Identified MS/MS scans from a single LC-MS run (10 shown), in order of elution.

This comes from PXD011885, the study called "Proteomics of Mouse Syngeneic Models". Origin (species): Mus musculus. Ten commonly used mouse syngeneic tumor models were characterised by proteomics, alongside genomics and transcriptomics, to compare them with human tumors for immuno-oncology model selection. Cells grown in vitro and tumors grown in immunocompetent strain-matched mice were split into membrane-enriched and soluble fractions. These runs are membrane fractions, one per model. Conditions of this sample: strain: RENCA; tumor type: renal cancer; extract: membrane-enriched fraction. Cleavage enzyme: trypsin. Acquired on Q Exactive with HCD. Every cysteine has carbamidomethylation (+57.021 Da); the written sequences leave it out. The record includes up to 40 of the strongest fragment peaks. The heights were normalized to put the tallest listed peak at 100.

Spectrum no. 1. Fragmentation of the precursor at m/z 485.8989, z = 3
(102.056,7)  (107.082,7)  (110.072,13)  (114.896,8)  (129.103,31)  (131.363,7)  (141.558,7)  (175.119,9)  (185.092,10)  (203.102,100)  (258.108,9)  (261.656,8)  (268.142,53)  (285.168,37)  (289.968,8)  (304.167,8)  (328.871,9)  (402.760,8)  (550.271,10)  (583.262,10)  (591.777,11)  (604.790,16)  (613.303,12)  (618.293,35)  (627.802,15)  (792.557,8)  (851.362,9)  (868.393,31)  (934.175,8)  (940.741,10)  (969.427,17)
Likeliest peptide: QRPGQEGDKGEAPS
How sure: 90%
Chemical formula: C58H94N20O24
Theoretical neutral mass: 1454.6750 Da
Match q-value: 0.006
From protein: Protoheme IX farnesyltransferase, mitochondrial (Cox10, Q8CFY5)
Protein positions: 430-443
Ion assignments:
(102.056,7) [immonium E]  (107.082,7) [?]  (110.072,13) [?]  (114.896,8) [?]  (129.103,31) [?]  (131.363,7) [?]  (141.558,7) [?]  (175.119,9) [?]  (185.092,10) [y2-H2O]  (203.102,100) [y2]  (258.108,9) [internal QE]  (261.656,8) [?]  (268.142,53) [b2-NH3]  (285.168,37) [b2]  (289.968,8) [?]  (304.167,8) [?]  (328.871,9) [?]  (402.760,8) [?]  (550.271,10) [b5-NH3]  (583.262,10) [b11-NH3^2]  (591.777,11) [b11^2]  (604.790,16) [?]  (613.303,12) [?]  (618.293,35) [b12-H2O^2]  (627.802,15) [?]  (792.557,8) [?]  (851.362,9) [b8-NH3]  (868.393,31) [b8]  (934.175,8) [?]  (940.741,10) [?]  (969.427,17) [?]

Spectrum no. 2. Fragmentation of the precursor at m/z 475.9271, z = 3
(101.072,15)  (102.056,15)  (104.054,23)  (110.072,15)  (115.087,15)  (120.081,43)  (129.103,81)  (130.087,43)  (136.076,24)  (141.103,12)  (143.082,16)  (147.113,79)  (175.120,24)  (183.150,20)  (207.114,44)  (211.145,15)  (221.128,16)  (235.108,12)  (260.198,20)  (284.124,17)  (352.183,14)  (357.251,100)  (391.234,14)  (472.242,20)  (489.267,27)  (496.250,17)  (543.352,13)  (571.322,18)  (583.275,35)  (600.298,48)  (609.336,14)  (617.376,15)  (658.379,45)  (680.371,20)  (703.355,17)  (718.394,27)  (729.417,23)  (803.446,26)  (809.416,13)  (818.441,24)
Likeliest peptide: KDLDQPADSVPLK
How sure: 99%
Chemical formula: C62H104N16O22
Theoretical neutral mass: 1424.7511 Da
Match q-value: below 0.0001
From protein: Cadherin-16 (Cdh16, O88338)
Protein positions: 815-827
Ion assignments:
(101.072,15) [immonium Q]  (102.056,15) [?]  (104.054,23) [?]  (110.072,15) [?]  (115.087,15) [?]  (120.081,43) [?]  (129.103,81) [y1-H2O]  (130.087,43) [y1-NH3]  (136.076,24) [?]  (141.103,12) [?]  (143.082,16) [?]  (147.113,79) [y1]  (175.120,24) [?]  (183.150,20) [?]  (207.114,44) [?]  (211.145,15) [?]  (221.128,16) [?]  (235.108,12) [?]  (260.198,20) [y2]  (284.124,17) [internal PAD]  (352.183,14) [?]  (357.251,100) [y3]  (391.234,14) [?]  (472.242,20) [b4]  (489.267,27) [?]  (496.250,17) [?]  (543.352,13) [y5]  (571.322,18) [?]  (583.275,35) [b5-NH3]  (600.298,48) [b5]  (609.336,14) [?]  (617.376,15) [?]  (658.379,45) [y6]  (680.371,20) [?]  (703.355,17) [?]  (718.394,27) [?]  (729.417,23) [y7]  (803.446,26) [?]  (809.416,13) [?]  (818.441,24) [?]

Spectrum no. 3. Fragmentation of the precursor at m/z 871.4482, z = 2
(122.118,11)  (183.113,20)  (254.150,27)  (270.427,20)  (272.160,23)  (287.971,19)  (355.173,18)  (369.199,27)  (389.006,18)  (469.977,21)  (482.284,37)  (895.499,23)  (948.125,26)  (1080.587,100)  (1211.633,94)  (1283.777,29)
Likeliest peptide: VTAMQMGQSNLVLGHR
How sure: 90%
Chemical formula: C72H124N24O22S2
Theoretical neutral mass: 1740.8763 Da
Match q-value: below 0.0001
From protein: Nuclear pore membrane glycoprotein 210 (Nup210, Q9QY81)
Protein positions: 310-325
Ion assignments:
(122.118,11) [?]  (183.113,20) [b2-H2O]  (254.150,27) [b3-H2O]  (270.427,20) [?]  (272.160,23) [b3]  (287.971,19) [?]  (355.173,18) [?]  (369.199,27) [y3]  (389.006,18) [?]  (469.977,21) [?]  (482.284,37) [y4]  (895.499,23) [y8]  (948.125,26) [?]  (1080.587,100) [y10]  (1211.633,94) [y11]  (1283.777,29) [?]

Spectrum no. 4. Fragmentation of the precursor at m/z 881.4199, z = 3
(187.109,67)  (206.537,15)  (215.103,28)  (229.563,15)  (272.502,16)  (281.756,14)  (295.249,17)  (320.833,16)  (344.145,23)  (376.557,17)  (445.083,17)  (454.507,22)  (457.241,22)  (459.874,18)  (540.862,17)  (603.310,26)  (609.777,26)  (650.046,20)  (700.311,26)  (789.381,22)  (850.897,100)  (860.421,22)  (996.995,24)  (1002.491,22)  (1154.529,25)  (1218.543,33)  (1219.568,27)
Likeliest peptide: DVELNELEPEKQPM(ox)NAADGAAAGEK
How sure: 90%
Chemical formula: C109H176N30O44S
Theoretical neutral mass: 2641.2177 Da
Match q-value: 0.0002
From protein: Amino acid transporter heavy chain SLC3A2 (Slc3a2, P10852)
Protein positions: 11-35
Ion assignments:
(187.109,67) [a2]  (206.537,15) [?]  (215.103,28) [b2]  (229.563,15) [?]  (272.502,16) [?]  (281.756,14) [?]  (295.249,17) [?]  (320.833,16) [?]  (344.145,23) [b3]  (376.557,17) [?]  (445.083,17) [?]  (454.507,22) [?]  (457.241,22) [y5-H2O]  (459.874,18) [?]  (540.862,17) [?]  (603.310,26) [y7]  (609.777,26) [y13^2]  (650.046,20) [?]  (700.311,26) [b6]  (789.381,22) [y9]  (850.897,100) [y17^2]  (860.421,22) [y10]  (996.995,24) [?]  (1002.491,22) [?]  (1154.529,25) [?]  (1218.543,33) [y13]  (1219.568,27) [?]

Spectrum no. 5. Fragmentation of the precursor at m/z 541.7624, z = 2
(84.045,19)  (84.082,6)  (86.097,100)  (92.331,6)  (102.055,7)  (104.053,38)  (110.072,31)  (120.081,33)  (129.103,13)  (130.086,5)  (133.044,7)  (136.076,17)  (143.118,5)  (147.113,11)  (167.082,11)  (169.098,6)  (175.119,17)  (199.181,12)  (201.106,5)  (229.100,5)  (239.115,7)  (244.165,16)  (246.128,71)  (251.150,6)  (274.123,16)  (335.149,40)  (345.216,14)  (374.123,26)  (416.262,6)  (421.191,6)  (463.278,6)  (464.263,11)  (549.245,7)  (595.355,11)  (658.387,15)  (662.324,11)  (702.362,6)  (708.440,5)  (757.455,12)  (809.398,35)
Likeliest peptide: CIFLVDCR
How sure: 99%
Chemical formula: C46H75N13O13S2
Theoretical neutral mass: 1081.5049 Da
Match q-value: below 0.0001
From protein: Two pore calcium channel protein 1 (Tpcn1, Q9EQJ0)
Protein positions: 207-214
Ion assignments:
(84.045,19) [?]  (84.082,6) [?]  (86.097,100) [immonium L/I]  (92.331,6) [?]  (102.055,7) [?]  (104.053,38) [?]  (110.072,31) [?]  (120.081,33) [immonium F]  (129.103,13) [?]  (130.086,5) [?]  (133.044,7) [a1]  (136.076,17) [?]  (143.118,5) [?]  (147.113,11) [?]  (167.082,11) [?]  (169.098,6) [?]  (175.119,17) [y1]  (199.181,12) [?]  (201.106,5) [?]  (229.100,5) [?]  (239.115,7) [?]  (244.165,16) [?]  (246.128,71) [a2]  (251.150,6) [?]  (274.123,16) [b2]  (335.149,40) [y2]  (345.216,14) [?]  (374.123,26) [?]  (416.262,6) [?]  (421.191,6) [b3]  (463.278,6) [?]  (464.263,11) [?]  (549.245,7) [y4]  (595.355,11) [?]  (658.387,15) [?]  (662.324,11) [y5]  (702.362,6) [?]  (708.440,5) [?]  (757.455,12) [?]  (809.398,35) [y6]

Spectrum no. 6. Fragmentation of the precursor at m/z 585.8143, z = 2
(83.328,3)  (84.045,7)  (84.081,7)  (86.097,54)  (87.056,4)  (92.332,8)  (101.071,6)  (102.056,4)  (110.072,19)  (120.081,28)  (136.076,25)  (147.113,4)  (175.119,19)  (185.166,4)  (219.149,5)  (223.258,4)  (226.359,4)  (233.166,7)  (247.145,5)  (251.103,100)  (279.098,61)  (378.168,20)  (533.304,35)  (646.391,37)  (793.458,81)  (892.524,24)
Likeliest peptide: DYVFLSSALR
How sure: 99%
Chemical formula: C54H83N13O16
Theoretical neutral mass: 1169.6081 Da
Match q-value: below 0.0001
From protein: D-glucuronyl C5-epimerase (Glce, Q9EPS3)
Protein positions: 464-473
Ion assignments:
(83.328,3) [?]  (84.045,7) [?]  (84.081,7) [?]  (86.097,54) [immonium L/I]  (87.056,4) [?]  (92.332,8) [?]  (101.071,6) [?]  (102.056,4) [?]  (110.072,19) [?]  (120.081,28) [immonium F]  (136.076,25) [immonium Y]  (147.113,4) [?]  (175.119,19) [y1]  (185.166,4) [?]  (219.149,5) [internal VF-CO]  (223.258,4) [?]  (226.359,4) [?]  (233.166,7) [?]  (247.145,5) [internal VF]  (251.103,100) [a2]  (279.098,61) [b2]  (378.168,20) [b3]  (533.304,35) [y5]  (646.391,37) [y6]  (793.458,81) [y7]  (892.524,24) [y8]

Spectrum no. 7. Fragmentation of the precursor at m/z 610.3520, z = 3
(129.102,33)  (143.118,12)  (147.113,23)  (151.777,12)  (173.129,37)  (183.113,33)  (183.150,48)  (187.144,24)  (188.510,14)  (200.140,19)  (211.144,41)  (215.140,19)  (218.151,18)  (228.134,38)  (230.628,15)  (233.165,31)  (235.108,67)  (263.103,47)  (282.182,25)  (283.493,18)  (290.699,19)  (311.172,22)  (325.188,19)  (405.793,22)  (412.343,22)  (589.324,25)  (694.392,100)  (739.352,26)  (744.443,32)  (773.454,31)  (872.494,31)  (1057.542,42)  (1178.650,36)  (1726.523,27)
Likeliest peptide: GAVTLPLAAYQHYILAK
How sure: 90%
Chemical formula: C87H137N21O22
Theoretical neutral mass: 1828.0247 Da
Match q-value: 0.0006
From protein: Cytochrome c oxidase assembly protein COX18, mitochondrial (Cox18, Q8VC74)
Protein positions: 92-108
Ion assignments:
(129.102,33) [y1-H2O]  (143.118,12) [?]  (147.113,23) [y1]  (151.777,12) [?]  (173.129,37) [?]  (183.113,33) [?]  (183.150,48) [?]  (187.144,24) [?]  (188.510,14) [?]  (200.140,19) [a3]  (211.144,41) [?]  (215.140,19) [?]  (218.151,18) [y2]  (228.134,38) [b3]  (230.628,15) [?]  (233.165,31) [?]  (235.108,67) [?]  (263.103,47) [?]  (282.182,25) [internal PLA]  (283.493,18) [?]  (290.699,19) [?]  (311.172,22) [b4-H2O]  (325.188,19) [?]  (405.793,22) [?]  (412.343,22) [?]  (589.324,25) [y10^2]  (694.392,100) [y12^2]  (739.352,26) [?]  (744.443,32) [y6]  (773.454,31) [?]  (872.494,31) [y7]  (1057.542,42) [?]  (1178.650,36) [?]  (1726.523,27) [?]

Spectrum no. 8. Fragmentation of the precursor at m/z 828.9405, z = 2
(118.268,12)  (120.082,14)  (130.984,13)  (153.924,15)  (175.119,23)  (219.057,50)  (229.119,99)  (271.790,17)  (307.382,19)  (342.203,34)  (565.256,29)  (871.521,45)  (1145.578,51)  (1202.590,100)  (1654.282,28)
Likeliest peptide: DLLLGPCVDLPTTSR
How sure: 90%
Chemical formula: C71H121N19O24S
Theoretical neutral mass: 1655.8553 Da
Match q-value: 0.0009
From protein: Rho guanine nucleotide exchange factor 2 (ARHGEF2, A0A2X0SFE2)
Protein positions: 668-682
Ion assignments:
(118.268,12) [?]  (120.082,14) [?]  (130.984,13) [?]  (153.924,15) [?]  (175.119,23) [y1]  (219.057,50) [?]  (229.119,99) [b2]  (271.790,17) [?]  (307.382,19) [?]  (342.203,34) [b3]  (565.256,29) [?]  (871.521,45) [?]  (1145.578,51) [y10]  (1202.590,100) [y11]  (1654.282,28) [?]

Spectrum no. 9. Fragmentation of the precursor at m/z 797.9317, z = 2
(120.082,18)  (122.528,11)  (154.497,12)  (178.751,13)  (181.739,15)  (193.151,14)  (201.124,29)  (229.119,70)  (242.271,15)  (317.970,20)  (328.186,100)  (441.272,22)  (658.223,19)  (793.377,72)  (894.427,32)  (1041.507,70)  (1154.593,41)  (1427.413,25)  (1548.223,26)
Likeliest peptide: DIVILFTPDFTASR
How sure: 90%
Chemical formula: C74H115N17O22
Theoretical neutral mass: 1593.8403 Da
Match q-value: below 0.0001
From protein: Transmembrane protein 131 (Tmem131, O70472)
Protein positions: 1061-1074
Ion assignments:
(120.082,18) [immonium F]  (122.528,11) [?]  (154.497,12) [?]  (178.751,13) [?]  (181.739,15) [?]  (193.151,14) [?]  (201.124,29) [a2]  (229.119,70) [b2]  (242.271,15) [?]  (317.970,20) [?]  (328.186,100) [b3]  (441.272,22) [b4]  (658.223,19) [?]  (793.377,72) [y7]  (894.427,32) [y8]  (1041.507,70) [y9]  (1154.593,41) [y10]  (1427.413,25) [?]  (1548.223,26) [?]

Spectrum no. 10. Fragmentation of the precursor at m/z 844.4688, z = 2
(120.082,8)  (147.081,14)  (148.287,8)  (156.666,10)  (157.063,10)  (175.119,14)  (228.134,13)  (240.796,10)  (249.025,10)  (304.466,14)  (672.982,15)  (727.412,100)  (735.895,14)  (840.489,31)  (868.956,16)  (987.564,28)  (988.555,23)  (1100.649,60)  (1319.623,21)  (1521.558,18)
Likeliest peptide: GLGCSLLFIPLGAVDR
How sure: 90%
Chemical formula: C76H126N20O21S
Theoretical neutral mass: 1686.9127 Da
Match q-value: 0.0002
From protein: Dol-P-Man:Man(7)GlcNAc(2)-PP-Dol alpha-1,6-mannosyltransferase (Alg12, Q8VDB2)
Protein positions: 272-287
Ion assignments:
(120.082,8) [immonium F]  (147.081,14) [?]  (148.287,8) [?]  (156.666,10) [?]  (157.063,10) [?]  (175.119,14) [y1]  (228.134,13) [b3]  (240.796,10) [?]  (249.025,10) [?]  (304.466,14) [?]  (672.982,15) [?]  (727.412,100) [y7]  (735.895,14) [?]  (840.489,31) [y8]  (868.956,16) [?]  (987.564,28) [y9]  (988.555,23) [?]  (1100.649,60) [y10]  (1319.623,21) [?]  (1521.558,18) [?]